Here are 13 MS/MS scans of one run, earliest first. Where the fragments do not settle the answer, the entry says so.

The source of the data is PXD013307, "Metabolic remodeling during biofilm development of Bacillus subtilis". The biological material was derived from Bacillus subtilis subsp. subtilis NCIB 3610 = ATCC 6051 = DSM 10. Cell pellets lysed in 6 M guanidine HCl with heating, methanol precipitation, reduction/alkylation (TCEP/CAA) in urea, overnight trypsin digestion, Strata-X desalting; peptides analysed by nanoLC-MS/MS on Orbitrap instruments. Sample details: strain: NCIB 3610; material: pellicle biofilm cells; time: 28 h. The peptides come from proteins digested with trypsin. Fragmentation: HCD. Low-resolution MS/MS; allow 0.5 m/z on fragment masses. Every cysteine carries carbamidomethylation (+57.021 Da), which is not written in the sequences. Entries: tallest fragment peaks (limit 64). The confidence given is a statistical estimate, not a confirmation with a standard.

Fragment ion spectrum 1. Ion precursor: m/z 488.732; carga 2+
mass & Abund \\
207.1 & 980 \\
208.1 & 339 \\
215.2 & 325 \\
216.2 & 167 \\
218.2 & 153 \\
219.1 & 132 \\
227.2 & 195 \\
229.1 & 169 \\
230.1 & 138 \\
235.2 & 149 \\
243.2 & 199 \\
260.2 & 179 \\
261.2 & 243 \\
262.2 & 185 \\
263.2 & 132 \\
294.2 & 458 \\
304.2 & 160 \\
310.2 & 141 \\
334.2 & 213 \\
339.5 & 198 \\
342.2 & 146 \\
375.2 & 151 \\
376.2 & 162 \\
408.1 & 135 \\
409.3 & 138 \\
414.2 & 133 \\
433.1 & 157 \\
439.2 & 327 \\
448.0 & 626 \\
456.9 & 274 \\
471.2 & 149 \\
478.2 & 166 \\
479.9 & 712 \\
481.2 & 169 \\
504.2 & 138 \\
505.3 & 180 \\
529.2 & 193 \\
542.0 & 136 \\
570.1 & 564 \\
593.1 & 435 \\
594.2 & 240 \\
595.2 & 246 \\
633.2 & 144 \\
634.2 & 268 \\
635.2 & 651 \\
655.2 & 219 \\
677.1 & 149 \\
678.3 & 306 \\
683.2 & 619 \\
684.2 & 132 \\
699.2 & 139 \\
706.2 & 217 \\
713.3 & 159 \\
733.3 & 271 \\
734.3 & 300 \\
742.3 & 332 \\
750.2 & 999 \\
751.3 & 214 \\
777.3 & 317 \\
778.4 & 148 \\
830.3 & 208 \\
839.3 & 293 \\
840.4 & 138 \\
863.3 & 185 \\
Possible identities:
  HGDEMLFK 55%
  something unlisted 45%
Assignments: {"y2": 294.2, "b3": 310.2, "y5++": 334.2, "b4": 439.2, "p-H2O++": 479.9, "b5": 570.1, "b6": 683.2, "b6 isotope": 684.2, "b7": 830.3, "y7": 839.3, "y7 isotope": 840.4}

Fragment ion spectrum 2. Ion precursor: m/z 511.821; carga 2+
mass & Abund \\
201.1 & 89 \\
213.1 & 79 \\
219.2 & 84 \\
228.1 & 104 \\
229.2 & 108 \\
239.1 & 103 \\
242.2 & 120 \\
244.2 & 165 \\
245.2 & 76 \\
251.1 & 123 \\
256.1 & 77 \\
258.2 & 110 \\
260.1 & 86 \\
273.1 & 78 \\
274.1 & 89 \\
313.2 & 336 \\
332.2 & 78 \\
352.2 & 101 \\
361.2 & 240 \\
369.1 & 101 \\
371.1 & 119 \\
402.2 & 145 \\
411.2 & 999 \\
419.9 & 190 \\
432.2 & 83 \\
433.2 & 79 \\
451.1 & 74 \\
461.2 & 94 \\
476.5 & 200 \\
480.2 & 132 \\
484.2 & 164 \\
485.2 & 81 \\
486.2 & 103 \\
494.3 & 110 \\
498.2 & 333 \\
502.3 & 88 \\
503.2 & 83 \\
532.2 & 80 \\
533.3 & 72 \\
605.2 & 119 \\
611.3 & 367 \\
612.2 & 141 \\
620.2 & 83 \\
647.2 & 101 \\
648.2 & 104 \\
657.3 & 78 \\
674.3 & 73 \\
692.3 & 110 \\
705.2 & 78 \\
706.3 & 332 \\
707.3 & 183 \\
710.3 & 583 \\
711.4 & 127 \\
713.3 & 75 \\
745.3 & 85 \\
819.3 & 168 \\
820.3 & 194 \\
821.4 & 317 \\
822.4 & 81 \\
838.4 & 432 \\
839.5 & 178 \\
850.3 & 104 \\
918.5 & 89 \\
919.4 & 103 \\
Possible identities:
  ALQVIHTLK 99%
Calculated mass: 1021.6284 Da
Assignments: {"y2-H2O": 242.2, "y2": 260.1, "b3": 313.2, "y3": 361.2, "y7++": 419.9, "y8++": 476.5, "y4": 498.2, "y5": 611.3, "y5 isotope": 612.2, "y6-H2O": 692.3, "y6": 710.3, "y6 isotope": 711.4, "b7-H2O": 745.3, "y7-NH3": 821.4, "y7-NH3 isotope": 822.4, "y7": 838.4, "y7 isotope": 839.5}

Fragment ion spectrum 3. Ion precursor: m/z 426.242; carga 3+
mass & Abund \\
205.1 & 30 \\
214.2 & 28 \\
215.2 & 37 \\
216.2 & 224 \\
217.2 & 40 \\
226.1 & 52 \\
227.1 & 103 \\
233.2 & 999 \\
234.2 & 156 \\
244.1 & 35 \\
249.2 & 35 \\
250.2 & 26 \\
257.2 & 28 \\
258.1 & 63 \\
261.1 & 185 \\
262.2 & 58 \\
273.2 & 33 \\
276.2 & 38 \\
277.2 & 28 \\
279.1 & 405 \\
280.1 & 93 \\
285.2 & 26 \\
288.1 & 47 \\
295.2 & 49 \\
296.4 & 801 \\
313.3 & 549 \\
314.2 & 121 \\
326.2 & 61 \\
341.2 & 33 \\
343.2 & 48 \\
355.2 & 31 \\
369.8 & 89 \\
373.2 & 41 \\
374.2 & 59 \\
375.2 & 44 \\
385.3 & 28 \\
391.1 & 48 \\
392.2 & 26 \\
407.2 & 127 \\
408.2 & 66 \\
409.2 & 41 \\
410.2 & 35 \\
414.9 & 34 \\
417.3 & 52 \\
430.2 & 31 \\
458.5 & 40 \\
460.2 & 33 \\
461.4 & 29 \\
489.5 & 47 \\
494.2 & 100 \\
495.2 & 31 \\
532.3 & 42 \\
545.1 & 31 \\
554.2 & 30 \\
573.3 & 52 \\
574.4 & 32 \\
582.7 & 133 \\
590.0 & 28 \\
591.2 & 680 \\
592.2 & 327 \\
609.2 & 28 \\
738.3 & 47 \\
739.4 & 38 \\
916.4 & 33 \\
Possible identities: not identified

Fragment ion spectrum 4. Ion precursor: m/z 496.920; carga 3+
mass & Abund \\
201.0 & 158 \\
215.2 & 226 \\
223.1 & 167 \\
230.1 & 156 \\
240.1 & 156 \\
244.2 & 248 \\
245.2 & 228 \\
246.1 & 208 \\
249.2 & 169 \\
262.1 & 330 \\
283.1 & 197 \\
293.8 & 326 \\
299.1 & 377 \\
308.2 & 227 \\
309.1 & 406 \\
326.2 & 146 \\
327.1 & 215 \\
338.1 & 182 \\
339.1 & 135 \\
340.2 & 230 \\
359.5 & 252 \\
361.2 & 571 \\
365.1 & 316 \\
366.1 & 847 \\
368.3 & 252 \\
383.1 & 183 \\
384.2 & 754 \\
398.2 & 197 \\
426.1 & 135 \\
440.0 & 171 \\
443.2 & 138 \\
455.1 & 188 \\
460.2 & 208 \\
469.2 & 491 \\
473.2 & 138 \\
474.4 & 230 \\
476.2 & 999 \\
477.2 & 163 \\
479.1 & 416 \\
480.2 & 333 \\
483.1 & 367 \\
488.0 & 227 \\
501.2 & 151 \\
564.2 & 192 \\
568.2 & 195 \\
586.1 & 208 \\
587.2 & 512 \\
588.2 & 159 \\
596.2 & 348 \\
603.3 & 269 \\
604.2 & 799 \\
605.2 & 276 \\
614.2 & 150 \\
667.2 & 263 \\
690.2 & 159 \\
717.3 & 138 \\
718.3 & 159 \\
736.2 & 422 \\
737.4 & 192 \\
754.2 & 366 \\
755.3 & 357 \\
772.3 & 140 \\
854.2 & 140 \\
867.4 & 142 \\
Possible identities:
  EFSHIASLQDVSR 99%
Calculated mass: 1487.7369 Da
Assignments: {"a2": 249.2, "y2": 262.1, "y6++": 359.5, "y3": 361.2, "b8++": 443.2, "y4": 476.2, "y4 isotope": 477.2, "b4": 501.2, "b5-H2O": 596.2, "y5": 604.2, "y5 isotope": 605.2, "b5 or b11++": 614.2, "y6": 717.3, "b7": 772.3}

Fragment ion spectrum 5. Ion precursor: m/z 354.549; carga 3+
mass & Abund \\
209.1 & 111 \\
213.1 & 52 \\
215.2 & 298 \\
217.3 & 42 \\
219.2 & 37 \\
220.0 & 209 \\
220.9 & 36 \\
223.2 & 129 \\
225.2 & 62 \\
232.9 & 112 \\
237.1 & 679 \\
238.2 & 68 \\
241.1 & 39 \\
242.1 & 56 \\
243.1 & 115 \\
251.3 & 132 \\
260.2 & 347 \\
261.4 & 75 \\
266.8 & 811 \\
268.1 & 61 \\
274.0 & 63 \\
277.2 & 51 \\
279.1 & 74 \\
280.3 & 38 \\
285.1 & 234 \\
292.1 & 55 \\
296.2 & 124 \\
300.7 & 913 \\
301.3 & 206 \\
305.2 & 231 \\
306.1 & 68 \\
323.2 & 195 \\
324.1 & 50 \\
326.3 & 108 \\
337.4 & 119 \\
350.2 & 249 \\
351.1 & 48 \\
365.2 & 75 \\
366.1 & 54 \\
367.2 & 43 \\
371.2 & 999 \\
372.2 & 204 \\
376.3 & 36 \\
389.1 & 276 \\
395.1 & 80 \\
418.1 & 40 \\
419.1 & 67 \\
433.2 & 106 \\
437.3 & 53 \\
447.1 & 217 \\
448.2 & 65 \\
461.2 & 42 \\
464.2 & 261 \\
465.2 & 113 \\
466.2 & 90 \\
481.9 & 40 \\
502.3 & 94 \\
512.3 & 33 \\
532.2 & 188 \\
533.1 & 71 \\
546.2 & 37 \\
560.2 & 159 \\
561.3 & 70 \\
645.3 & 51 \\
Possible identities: no confident match

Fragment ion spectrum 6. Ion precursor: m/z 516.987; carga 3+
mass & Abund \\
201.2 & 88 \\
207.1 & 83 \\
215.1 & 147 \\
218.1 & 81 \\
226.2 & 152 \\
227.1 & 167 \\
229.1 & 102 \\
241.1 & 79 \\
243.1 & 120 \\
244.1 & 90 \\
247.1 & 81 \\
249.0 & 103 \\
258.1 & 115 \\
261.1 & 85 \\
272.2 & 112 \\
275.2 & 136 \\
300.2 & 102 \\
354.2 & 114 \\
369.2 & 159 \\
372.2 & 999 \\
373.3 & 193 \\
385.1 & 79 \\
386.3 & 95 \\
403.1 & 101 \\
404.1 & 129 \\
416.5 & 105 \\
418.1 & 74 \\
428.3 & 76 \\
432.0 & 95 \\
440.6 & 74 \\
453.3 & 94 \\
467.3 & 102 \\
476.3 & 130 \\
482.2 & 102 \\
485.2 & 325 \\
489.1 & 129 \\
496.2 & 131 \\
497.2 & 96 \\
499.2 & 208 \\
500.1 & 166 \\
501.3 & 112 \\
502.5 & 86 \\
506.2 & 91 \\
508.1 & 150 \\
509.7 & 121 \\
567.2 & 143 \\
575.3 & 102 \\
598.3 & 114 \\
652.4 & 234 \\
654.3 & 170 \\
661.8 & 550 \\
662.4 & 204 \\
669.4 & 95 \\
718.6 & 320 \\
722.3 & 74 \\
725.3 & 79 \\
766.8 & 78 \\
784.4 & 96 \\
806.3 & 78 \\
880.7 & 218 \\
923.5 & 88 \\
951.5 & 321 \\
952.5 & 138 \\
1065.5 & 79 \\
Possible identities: unassigned

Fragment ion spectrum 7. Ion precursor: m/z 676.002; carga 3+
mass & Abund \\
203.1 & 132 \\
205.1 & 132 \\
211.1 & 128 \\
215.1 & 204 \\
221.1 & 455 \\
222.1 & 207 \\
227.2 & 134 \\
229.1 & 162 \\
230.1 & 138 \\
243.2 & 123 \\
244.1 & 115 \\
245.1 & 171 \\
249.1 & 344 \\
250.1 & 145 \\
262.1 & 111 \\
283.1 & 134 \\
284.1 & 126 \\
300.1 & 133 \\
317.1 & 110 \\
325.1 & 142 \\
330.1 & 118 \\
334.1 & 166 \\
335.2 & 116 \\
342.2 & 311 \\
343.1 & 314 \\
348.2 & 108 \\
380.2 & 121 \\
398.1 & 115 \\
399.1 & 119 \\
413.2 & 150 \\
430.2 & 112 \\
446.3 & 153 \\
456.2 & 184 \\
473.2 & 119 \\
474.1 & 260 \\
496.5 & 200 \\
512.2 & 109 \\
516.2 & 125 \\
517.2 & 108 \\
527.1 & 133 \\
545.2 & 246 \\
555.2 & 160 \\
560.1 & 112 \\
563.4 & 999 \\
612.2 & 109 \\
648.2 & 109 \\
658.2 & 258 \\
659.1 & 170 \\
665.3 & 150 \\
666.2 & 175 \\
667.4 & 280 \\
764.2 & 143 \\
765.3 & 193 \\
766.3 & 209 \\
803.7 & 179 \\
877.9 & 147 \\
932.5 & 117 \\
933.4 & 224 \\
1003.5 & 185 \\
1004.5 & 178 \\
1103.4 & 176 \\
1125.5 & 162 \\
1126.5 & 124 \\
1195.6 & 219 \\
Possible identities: unknown

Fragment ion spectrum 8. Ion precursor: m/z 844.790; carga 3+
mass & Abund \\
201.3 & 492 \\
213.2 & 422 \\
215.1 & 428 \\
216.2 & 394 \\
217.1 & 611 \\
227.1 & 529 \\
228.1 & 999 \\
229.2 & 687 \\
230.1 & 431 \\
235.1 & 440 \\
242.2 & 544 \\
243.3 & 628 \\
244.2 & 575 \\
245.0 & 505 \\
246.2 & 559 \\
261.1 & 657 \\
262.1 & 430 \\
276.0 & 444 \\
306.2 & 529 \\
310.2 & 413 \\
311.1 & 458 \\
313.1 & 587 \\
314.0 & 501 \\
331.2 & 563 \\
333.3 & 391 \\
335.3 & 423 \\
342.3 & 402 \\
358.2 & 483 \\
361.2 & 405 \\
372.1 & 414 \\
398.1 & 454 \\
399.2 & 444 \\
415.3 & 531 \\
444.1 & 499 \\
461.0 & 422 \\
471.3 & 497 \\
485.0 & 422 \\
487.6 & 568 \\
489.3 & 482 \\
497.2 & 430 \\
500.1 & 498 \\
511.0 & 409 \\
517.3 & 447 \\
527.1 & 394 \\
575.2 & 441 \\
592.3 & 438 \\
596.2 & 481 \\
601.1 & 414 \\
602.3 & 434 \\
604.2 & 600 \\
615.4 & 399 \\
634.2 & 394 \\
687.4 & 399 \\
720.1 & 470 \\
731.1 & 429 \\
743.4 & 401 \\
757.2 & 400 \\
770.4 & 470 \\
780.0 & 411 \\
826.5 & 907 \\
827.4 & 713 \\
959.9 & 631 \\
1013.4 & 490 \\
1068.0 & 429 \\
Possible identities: no reliable match

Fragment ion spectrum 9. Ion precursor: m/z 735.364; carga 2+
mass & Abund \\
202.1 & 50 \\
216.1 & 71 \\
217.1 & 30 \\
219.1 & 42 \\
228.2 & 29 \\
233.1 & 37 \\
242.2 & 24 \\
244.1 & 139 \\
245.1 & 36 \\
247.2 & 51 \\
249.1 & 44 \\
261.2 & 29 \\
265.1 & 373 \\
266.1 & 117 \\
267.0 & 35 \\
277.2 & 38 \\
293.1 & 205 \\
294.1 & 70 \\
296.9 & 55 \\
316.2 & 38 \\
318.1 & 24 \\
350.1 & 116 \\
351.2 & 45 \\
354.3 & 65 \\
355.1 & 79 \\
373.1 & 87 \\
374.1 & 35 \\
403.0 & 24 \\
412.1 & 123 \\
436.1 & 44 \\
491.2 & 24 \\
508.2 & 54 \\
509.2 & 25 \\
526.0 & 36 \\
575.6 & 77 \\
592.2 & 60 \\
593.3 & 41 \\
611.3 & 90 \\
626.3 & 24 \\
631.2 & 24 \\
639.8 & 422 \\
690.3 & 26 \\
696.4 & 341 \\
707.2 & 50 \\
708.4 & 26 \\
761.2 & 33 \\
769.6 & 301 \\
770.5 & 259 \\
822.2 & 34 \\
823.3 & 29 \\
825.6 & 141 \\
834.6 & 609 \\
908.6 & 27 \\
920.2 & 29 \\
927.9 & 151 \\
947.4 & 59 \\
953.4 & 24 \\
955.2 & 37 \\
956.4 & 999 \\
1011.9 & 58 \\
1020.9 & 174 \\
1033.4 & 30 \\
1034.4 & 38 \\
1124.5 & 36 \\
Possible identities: none found

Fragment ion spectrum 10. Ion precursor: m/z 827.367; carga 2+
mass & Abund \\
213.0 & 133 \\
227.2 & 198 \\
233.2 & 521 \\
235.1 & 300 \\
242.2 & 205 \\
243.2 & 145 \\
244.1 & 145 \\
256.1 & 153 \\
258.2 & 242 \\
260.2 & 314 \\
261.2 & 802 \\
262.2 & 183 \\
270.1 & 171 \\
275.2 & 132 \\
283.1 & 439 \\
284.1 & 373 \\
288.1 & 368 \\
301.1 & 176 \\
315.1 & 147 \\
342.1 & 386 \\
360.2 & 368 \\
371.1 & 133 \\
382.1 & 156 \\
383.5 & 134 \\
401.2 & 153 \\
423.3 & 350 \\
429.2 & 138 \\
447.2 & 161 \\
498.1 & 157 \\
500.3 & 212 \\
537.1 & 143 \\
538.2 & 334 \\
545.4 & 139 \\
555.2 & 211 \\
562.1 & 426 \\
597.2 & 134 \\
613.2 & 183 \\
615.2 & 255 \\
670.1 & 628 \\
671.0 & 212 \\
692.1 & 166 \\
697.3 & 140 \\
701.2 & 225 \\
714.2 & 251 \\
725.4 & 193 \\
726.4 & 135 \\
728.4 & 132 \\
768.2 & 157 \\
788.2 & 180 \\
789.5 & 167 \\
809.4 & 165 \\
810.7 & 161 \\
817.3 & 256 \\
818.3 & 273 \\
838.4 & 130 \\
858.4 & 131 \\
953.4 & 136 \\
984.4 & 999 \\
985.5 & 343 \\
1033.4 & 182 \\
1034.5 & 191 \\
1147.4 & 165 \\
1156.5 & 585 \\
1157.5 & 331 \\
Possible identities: unassigned

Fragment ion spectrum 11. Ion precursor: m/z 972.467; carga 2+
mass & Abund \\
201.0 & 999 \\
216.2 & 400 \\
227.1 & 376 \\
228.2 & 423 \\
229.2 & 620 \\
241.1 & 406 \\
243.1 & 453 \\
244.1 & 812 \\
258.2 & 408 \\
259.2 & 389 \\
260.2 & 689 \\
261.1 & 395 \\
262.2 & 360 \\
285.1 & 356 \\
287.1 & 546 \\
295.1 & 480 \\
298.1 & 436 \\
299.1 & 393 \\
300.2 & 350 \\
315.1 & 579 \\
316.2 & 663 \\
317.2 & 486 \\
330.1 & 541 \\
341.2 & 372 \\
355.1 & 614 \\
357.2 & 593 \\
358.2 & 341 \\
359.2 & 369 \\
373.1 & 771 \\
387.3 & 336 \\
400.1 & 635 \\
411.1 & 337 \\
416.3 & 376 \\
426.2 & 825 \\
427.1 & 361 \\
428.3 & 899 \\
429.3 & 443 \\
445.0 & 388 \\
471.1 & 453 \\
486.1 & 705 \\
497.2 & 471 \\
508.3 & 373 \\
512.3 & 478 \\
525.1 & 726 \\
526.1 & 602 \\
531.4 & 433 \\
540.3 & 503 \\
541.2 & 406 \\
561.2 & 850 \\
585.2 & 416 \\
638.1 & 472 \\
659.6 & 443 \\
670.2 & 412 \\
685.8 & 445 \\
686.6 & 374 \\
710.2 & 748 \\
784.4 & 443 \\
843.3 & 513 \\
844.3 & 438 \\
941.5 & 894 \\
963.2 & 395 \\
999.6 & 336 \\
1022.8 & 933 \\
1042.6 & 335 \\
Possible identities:
  NEELVSYQQLMAGWIY 45%
  something unlisted 55%
Assignments: {"a2": 216.2, "b2": 244.1, "y2": 295.1, "b3-H2O": 355.1, "b3": 373.1, "b4": 486.1, "b5": 585.2}

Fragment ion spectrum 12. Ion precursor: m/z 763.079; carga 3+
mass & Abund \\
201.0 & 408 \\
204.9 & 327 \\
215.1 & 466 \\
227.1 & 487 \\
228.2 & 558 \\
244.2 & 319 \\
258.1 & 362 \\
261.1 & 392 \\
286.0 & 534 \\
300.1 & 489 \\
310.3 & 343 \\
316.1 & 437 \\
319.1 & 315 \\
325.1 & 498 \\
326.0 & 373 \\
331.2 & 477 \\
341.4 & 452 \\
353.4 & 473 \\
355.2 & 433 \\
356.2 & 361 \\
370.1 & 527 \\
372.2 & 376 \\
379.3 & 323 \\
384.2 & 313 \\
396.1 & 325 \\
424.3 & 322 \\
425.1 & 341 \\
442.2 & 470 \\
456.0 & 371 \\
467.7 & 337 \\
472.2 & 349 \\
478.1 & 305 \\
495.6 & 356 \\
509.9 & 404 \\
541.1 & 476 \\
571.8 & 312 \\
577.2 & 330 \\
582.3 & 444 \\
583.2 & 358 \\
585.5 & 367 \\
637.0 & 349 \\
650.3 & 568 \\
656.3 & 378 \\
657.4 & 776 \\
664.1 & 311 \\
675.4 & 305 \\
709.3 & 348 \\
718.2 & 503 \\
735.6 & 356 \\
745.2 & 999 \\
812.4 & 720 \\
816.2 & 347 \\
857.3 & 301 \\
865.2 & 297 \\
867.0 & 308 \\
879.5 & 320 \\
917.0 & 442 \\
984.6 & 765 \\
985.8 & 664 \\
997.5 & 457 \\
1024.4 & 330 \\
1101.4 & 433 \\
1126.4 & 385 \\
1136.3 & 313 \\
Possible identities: no peptide assigned

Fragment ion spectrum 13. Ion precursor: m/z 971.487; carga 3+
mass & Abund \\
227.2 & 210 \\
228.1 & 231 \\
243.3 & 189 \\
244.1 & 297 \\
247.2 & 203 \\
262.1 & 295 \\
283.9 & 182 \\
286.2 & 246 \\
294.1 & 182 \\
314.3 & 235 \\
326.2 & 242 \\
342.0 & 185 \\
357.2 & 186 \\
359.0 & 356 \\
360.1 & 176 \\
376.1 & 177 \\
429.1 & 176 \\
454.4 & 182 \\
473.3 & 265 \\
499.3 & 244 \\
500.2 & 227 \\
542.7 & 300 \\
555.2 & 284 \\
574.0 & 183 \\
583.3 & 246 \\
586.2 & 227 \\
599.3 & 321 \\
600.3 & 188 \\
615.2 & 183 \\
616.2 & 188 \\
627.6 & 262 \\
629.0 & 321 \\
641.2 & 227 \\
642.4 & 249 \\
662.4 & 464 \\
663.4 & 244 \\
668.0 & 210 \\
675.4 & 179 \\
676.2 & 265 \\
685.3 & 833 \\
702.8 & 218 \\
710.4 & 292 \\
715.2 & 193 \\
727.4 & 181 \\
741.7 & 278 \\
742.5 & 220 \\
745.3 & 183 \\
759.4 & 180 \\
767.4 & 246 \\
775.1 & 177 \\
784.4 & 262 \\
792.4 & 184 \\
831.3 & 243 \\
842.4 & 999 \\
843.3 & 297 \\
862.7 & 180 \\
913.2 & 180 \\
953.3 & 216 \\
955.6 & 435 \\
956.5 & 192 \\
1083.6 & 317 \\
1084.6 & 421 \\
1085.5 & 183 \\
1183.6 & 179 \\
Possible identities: no confident match